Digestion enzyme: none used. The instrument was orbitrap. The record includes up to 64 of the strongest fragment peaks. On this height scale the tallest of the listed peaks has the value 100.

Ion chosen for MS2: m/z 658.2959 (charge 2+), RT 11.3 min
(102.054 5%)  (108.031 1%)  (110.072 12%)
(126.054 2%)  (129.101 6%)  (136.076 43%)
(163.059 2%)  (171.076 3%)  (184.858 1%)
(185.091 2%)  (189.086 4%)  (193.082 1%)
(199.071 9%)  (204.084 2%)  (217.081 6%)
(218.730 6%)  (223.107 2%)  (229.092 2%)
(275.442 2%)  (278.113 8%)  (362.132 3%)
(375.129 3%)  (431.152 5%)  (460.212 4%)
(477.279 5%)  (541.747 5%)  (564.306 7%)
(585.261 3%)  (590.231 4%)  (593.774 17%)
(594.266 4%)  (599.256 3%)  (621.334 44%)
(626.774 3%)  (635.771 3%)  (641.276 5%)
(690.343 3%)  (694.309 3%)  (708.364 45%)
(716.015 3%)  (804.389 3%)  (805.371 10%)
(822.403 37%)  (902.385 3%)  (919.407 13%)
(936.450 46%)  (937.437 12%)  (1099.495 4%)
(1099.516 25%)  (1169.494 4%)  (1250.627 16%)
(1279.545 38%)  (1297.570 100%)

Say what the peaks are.
477.279 y4, 564.306 y5, 621.334 y6, 708.364 y7, 822.403 y8, 936.450 y9, 1099.516 y10, 593.774 y11++, 217.081 b2, 1169.494 b11, 129.101 y1-H2O, 690.343 y7-H2O, 804.389 y8-H2O, 805.371 y8-NH3, 919.407 y9-NH3, 460.212 y9-NH3++, 541.747 y10-NH3++, 585.261 y11-NH3++, 199.071 b2-H2O, 362.132 b3-H2O, 590.231 b5-H2O, 102.054 a1, 189.086 a2, 229.092 internal NN, 278.113 internal YN, 136.076 imm. Y

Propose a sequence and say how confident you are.
ESYNNSGSSSRK (confidence 0.99)